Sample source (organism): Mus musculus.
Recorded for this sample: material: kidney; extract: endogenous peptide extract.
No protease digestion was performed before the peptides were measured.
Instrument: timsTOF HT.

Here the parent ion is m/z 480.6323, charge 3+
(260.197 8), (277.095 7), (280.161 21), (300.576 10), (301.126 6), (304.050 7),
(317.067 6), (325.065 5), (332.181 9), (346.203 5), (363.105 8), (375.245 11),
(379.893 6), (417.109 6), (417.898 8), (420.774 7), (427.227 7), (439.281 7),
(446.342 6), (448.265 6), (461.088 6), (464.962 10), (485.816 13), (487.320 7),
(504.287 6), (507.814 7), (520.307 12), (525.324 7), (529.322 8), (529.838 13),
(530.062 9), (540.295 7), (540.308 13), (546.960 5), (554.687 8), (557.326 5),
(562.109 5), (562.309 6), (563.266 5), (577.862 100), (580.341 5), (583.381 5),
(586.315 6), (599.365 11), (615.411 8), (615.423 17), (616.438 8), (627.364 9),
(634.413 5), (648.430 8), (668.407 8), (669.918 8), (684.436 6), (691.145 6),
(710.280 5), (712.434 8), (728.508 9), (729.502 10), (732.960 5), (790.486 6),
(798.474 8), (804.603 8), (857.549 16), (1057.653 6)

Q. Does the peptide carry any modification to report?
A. Negative.

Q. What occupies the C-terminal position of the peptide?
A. That is lysine (K).

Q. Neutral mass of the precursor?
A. Applying (m/z − 1.00728) × 3 yields 1438.875 Da.

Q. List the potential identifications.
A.
#1 TALPSLELKLNLK	0.99

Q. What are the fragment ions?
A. {"y2": 260.197, "y8^2": 485.816, "y4": 487.320, "b10-17^2": 525.324, "y10^2": 577.862, "y5": 615.423, "y11^2": 634.413, "y12^2": 669.918, "y6": 728.508, "y7": 857.549, "y9": 1057.653}

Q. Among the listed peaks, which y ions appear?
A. y2, y4, y5, y6, y7, y8, y9, y10, y11 and y12.

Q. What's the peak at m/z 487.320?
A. The peak at m/z 487.320 is the ion y4, which here means the last 4 residues (LNLK), charge 1+.

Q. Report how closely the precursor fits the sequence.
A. The calculated m/z comes out at 480.6326, for an error of -0.6 ppm.